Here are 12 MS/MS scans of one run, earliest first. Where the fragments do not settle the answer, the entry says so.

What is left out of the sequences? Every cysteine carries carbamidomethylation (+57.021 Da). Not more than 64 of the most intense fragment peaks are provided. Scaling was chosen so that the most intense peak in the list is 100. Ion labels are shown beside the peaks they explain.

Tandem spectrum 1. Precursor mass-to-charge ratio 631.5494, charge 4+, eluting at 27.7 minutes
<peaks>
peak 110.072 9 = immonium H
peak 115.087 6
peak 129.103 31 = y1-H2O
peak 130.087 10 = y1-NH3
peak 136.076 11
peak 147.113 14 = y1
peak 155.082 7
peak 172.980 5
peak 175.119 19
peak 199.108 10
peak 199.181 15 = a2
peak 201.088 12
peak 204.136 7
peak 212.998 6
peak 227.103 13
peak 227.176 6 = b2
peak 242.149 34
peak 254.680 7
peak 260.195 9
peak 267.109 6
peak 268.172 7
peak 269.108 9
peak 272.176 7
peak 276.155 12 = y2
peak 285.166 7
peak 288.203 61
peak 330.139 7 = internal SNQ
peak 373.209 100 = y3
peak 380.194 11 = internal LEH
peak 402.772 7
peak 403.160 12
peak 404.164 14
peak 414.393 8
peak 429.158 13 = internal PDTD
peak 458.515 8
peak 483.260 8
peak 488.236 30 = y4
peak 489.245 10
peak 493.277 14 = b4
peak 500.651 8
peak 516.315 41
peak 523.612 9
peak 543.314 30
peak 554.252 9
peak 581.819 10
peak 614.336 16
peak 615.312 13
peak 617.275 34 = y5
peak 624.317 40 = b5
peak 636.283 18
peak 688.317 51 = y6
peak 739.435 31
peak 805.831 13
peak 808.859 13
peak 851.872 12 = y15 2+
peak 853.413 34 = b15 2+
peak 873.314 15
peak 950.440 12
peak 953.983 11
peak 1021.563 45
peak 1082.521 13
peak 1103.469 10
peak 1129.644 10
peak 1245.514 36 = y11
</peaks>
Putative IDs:
  ILEHMPVSNQKPDTDEAEDPEK selected as M+1 (probable, 90%)
Calculated monoisotopic mass: 2521.1642 Da | Bonds covered: 12 of 21 | From protein: Probable ATP-dependent RNA helicase DDX23 (DDX23, Q9BUQ8)

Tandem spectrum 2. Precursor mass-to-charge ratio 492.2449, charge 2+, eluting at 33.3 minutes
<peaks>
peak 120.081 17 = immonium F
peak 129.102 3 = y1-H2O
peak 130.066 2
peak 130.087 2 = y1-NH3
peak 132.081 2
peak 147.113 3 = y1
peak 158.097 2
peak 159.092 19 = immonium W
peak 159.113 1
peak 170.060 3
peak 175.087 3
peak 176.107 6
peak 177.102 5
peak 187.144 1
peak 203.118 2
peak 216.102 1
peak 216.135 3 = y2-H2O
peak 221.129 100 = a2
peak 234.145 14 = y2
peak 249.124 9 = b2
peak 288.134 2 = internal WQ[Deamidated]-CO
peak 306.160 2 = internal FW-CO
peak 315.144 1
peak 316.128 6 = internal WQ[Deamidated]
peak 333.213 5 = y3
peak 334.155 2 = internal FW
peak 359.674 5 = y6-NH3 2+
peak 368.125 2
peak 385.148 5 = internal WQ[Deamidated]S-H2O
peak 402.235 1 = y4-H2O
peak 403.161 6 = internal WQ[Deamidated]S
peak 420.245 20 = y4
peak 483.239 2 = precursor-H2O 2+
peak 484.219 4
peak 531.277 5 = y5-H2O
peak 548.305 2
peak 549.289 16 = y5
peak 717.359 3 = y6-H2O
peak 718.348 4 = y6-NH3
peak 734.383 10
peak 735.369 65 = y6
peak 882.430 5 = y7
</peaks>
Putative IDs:
  TFWQ[Deamidated]SVSK (secure, 99%)
Calculated monoisotopic mass: 982.4760 Da | Mass error: -0.8 ppm | Bonds covered: 7 of 7 | From protein: F-box only protein 4 (FBXO4, Q9UKT5)

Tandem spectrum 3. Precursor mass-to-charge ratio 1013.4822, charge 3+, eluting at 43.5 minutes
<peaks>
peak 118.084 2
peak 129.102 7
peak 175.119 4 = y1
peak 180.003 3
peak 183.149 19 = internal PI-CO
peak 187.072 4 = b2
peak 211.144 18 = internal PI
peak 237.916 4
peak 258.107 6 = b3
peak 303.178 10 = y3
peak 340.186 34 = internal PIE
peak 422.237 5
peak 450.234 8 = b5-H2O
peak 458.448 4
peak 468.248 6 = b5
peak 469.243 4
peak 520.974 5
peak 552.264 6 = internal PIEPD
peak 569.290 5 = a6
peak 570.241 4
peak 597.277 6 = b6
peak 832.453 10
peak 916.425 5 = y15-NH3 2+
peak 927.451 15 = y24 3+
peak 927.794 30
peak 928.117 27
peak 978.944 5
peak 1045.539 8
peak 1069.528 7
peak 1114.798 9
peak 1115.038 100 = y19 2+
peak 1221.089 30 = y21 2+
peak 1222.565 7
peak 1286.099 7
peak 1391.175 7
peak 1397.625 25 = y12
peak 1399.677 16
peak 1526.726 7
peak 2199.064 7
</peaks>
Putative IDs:
  EGAPIEPDPPVSHWKPEAVQYYEDGAR selected as M+1 (probable, 90%)
Calculated monoisotopic mass: 3036.4254 Da | Bonds covered: 8 of 26 | From protein: Serine/threonine-protein phosphatase PGAM5, mitochondrial (PGAM5, Q96HS1)

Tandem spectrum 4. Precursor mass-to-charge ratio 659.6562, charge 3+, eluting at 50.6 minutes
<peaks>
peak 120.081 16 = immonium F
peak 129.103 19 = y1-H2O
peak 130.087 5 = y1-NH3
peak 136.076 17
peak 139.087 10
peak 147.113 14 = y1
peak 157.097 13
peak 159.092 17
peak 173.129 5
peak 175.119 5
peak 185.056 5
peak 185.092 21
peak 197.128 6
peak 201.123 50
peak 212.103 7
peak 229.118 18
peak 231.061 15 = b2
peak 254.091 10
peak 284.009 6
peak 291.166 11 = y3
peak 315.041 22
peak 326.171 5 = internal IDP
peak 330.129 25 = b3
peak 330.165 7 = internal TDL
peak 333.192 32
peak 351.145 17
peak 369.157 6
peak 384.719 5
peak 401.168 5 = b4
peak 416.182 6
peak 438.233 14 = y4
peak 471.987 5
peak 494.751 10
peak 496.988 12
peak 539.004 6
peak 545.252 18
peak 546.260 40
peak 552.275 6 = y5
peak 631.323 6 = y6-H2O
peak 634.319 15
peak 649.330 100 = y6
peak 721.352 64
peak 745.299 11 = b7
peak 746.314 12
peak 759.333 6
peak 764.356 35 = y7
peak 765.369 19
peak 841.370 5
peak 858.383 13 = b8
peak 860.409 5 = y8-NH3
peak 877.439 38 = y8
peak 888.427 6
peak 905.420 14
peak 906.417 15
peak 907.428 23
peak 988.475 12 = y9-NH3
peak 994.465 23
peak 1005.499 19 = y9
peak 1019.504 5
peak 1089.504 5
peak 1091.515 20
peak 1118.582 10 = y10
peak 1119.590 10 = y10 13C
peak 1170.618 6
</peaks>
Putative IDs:
  DDVAQTDLLQIDPNFGSK selected as M+1 (probable, 90%)
Calculated monoisotopic mass: 1974.9535 Da | Bonds covered: 13 of 17 | From protein: Amino acid transporter heavy chain SLC3A2 (SLC3A2, P08195)

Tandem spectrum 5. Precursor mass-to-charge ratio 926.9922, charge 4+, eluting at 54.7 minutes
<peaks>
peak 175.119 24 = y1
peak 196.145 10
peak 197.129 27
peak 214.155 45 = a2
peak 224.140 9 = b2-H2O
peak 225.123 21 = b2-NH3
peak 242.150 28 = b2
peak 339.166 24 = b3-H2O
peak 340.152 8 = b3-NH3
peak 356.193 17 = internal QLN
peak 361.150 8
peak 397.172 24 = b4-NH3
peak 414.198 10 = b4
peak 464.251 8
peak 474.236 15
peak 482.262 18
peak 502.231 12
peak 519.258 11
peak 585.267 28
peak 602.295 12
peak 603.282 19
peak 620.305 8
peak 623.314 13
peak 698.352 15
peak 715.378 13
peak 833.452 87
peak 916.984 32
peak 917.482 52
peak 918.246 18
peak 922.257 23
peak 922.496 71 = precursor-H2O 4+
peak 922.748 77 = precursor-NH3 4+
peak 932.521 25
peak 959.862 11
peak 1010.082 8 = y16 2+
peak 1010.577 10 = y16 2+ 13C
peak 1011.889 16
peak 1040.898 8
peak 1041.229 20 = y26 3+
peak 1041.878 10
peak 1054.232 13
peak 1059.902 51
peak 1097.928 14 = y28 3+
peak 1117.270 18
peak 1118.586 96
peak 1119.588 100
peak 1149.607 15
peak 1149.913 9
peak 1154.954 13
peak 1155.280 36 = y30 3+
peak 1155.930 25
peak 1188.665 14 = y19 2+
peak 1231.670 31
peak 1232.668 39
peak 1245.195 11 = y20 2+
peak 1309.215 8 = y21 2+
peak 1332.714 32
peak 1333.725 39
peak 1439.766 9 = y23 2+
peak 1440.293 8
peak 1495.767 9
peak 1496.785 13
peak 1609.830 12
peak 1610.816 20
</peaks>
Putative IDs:
  QIDGIGSGVNFQLNN[Deamidated]QHKFNILILYSTTRKER (outside chance, 25%)
  QIDGIGSGVNFQLN[Deamidated]NQHKFNILILYSTTRKER (outside chance, 25%)
  QIDGIGSGVNFQLNNQ[Deamidated]HKFNILILYSTTRKER (outside chance, 15%)
  QIDGIGSGVNFQLNNQHKFN[Deamidated]ILILYSTTRKER (outside chance, 15%)

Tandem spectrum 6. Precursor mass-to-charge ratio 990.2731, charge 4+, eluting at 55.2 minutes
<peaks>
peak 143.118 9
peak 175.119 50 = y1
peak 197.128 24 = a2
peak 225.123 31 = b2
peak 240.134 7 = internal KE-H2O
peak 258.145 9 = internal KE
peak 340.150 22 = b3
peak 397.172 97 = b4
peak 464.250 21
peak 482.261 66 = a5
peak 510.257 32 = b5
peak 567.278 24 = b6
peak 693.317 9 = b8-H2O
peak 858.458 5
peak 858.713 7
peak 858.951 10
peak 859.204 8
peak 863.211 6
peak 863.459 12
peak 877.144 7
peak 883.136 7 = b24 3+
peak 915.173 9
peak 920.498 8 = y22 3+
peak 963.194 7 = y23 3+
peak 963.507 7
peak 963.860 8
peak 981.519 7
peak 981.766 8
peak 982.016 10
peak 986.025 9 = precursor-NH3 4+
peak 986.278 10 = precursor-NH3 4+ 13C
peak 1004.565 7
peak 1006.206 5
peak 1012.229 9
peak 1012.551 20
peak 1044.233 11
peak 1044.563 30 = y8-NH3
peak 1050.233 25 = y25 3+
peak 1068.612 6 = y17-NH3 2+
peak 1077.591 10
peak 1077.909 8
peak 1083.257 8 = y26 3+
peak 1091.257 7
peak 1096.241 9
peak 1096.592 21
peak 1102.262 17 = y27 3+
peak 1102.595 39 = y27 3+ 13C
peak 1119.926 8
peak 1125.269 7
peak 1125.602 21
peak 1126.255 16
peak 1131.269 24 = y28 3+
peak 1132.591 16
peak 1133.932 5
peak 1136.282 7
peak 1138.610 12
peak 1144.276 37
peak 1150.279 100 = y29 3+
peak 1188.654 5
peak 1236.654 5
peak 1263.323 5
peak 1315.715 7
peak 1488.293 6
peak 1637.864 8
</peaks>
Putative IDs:
  [Gln->pyro-Glu]-QIDGIGSGVNFQLNNQHKFNILILYSTTRKERDR (probable, 90%)
Calculated monoisotopic mass: 3957.0609 Da | Mass error: +0.6 ppm | Bonds covered: 12 of 33 | From protein: F-box only protein 4 (FBXO4, Q9UKT5)

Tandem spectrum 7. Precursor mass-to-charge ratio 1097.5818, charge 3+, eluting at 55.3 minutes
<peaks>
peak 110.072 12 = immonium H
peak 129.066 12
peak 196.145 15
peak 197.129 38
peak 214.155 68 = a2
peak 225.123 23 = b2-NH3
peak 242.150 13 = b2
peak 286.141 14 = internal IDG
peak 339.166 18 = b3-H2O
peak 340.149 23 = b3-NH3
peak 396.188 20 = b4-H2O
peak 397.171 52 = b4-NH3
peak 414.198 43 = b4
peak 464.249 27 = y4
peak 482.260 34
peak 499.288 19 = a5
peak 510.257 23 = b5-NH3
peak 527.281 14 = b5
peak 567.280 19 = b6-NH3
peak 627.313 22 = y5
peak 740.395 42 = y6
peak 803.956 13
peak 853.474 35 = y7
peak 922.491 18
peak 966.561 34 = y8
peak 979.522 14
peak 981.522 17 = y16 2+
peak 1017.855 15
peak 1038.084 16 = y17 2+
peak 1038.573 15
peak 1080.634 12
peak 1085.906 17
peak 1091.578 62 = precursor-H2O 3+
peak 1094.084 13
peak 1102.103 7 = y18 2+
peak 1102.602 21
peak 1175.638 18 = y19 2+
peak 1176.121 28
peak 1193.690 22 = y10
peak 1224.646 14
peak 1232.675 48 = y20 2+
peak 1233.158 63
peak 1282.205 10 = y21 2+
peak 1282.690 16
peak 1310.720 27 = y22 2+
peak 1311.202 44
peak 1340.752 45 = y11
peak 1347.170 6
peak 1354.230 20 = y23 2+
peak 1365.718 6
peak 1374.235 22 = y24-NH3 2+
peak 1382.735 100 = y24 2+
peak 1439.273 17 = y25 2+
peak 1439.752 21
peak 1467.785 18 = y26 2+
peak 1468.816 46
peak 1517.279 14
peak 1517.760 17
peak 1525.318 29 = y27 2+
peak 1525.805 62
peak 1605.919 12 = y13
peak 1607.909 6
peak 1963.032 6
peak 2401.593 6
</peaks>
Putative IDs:
  QIDGIGSGVNFQLNNQHKFNILILYSTTR (secure, 99%)
Calculated monoisotopic mass: 3289.7208 Da | Mass error: +0.9 ppm | Bonds covered: 20 of 28 | From protein: F-box only protein 4 (FBXO4, Q9UKT5)

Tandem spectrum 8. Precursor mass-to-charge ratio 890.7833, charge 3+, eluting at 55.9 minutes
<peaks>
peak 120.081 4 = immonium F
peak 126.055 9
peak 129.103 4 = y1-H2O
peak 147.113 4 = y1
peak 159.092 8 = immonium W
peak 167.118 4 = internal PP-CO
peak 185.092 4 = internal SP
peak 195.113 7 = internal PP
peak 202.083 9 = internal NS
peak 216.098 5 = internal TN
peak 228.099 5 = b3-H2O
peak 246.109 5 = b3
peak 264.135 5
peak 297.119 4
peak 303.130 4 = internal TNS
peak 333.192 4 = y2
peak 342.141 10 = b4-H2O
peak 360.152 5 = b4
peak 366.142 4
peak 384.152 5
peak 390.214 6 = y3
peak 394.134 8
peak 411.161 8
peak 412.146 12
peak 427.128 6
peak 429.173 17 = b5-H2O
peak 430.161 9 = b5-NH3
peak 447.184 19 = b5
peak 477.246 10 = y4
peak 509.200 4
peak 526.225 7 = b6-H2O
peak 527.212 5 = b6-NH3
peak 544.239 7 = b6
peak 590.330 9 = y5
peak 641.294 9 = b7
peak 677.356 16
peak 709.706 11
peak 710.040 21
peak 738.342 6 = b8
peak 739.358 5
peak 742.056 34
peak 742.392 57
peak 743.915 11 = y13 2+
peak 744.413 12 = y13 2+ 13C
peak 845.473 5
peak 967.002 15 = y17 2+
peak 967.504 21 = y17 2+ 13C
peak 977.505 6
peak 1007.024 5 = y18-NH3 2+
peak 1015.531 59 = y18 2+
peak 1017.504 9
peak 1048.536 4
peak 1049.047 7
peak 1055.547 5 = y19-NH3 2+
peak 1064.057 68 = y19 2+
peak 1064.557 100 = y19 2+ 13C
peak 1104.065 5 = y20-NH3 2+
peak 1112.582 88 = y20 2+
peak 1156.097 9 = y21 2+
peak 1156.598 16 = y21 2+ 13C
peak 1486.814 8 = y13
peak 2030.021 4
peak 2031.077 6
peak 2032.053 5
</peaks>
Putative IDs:
  SGTNSPPPPFSDWGRLEAAILSGWK (secure, 99%)
Calculated monoisotopic mass: 2669.3238 Da | Mass error: +1.6 ppm | Bonds covered: 12 of 24 | From protein: F-box only protein 4 (FBXO4, Q9UKT5)

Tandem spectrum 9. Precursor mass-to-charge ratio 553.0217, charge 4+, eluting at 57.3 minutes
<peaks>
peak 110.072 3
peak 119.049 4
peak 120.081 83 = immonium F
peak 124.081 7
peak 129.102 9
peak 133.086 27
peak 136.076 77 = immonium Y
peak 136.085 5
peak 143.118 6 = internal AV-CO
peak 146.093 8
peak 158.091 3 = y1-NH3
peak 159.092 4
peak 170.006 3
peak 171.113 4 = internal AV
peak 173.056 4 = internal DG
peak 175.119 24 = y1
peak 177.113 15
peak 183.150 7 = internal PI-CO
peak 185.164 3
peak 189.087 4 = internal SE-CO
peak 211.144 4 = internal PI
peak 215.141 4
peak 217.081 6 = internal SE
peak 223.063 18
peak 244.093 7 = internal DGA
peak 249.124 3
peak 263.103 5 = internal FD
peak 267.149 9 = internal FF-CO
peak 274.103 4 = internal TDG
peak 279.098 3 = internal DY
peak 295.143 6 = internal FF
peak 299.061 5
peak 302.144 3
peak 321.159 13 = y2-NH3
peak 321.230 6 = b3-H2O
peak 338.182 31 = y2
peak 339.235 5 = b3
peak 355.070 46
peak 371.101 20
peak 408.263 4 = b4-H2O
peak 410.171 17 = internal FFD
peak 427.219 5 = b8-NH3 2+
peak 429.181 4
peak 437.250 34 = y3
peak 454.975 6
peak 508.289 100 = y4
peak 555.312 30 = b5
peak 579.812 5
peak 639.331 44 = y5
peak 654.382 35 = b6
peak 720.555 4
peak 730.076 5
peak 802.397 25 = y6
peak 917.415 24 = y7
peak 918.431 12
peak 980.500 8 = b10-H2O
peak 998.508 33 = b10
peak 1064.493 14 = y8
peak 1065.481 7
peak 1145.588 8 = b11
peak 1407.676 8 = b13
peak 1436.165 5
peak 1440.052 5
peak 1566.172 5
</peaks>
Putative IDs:
  KPISEVTDGAFFDYMAVYR (secure, 99%)
Calculated monoisotopic mass: 2208.0561 Da | Mass error: +0.7 ppm | Bonds covered: 12 of 18 | From protein: F-box only protein 4 (FBXO4, Q9UKT5)

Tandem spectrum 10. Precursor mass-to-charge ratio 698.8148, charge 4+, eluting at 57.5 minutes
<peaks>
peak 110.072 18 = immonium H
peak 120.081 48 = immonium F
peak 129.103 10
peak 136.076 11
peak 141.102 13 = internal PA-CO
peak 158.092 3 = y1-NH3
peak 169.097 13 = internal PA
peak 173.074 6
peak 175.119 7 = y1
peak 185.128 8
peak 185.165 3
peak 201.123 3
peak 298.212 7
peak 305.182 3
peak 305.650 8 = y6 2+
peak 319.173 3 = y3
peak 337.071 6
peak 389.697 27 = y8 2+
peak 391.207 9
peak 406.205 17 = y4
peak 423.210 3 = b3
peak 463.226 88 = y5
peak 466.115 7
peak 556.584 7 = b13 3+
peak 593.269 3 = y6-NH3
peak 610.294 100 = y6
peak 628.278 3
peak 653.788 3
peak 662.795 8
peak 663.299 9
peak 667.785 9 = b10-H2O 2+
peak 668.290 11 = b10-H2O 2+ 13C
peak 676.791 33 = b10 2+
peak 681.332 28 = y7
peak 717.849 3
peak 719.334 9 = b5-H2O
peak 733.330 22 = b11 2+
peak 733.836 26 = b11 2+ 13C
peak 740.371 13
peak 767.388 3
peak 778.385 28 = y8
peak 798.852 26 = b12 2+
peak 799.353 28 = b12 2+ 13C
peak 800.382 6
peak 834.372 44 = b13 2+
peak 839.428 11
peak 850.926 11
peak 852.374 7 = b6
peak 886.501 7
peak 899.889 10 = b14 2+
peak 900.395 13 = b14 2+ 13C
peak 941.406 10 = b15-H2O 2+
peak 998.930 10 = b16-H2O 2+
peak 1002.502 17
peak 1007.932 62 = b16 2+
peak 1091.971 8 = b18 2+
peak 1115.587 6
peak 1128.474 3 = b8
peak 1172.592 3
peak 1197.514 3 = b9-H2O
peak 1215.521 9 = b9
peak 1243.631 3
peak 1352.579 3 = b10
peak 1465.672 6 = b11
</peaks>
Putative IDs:
  RHEWQDEFSHIMAMTDPAFGSSGR (secure, 99%)
Calculated monoisotopic mass: 2791.2231 Da | Mass error: +2.5 ppm | Bonds covered: 16 of 23 | From protein: F-box only protein 4 (FBXO4, Q9UKT5)

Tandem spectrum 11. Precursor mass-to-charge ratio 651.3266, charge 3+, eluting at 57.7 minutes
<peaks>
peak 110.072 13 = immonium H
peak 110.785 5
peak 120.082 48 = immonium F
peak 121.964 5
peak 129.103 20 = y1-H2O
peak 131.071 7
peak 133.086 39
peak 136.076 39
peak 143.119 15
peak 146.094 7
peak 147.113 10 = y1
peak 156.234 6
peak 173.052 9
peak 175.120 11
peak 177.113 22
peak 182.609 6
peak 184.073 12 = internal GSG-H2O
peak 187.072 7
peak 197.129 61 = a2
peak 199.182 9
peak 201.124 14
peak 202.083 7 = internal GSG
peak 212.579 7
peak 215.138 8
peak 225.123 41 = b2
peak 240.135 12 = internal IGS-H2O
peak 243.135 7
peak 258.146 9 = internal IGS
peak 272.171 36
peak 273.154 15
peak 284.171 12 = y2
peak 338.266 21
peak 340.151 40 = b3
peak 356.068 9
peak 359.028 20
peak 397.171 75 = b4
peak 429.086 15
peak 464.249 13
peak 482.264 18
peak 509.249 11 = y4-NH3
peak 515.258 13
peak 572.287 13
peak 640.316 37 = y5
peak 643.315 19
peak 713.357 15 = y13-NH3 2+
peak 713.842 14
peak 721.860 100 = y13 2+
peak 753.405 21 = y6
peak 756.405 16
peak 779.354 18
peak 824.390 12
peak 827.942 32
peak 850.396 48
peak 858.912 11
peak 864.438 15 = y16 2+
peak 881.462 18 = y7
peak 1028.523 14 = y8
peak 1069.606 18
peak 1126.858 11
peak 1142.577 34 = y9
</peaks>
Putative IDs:
  [Gln->pyro-Glu]-QIDGIGSGVNFQLNNQHK (secure, 99%)
Calculated monoisotopic mass: 1950.9548 Da | Mass error: +1.6 ppm | Bonds covered: 11 of 17 | From protein: F-box only protein 4 (FBXO4, Q9UKT5)

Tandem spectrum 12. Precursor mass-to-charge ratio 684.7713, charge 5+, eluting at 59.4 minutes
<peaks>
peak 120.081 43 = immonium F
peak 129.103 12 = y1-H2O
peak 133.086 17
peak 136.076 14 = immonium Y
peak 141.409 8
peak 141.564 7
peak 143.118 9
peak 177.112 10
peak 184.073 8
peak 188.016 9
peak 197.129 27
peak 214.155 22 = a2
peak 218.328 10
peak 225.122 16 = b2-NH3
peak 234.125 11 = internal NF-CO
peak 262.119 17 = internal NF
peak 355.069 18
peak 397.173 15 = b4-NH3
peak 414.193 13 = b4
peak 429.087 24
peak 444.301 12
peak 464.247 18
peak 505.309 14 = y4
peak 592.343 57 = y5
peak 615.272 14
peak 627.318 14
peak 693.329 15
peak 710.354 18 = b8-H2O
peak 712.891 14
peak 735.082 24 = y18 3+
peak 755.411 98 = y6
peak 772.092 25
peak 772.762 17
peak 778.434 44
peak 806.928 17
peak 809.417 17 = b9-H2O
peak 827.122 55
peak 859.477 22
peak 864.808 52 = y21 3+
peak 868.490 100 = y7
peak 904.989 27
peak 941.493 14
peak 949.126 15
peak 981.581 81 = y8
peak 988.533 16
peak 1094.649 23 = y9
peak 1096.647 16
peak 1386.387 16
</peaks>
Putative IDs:
  QIDGIGSGVNFQLNNQHKFNILILYSTTRK selected as M+1 (probable, 85%)
Calculated monoisotopic mass: 3417.8157 Da | Bonds covered: 9 of 29 | From protein: F-box only protein 4 (FBXO4, Q9UKT5)

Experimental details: The sample analysed here came from Homo sapiens. The sample was digested using trypsin. Fragmentation = HCD.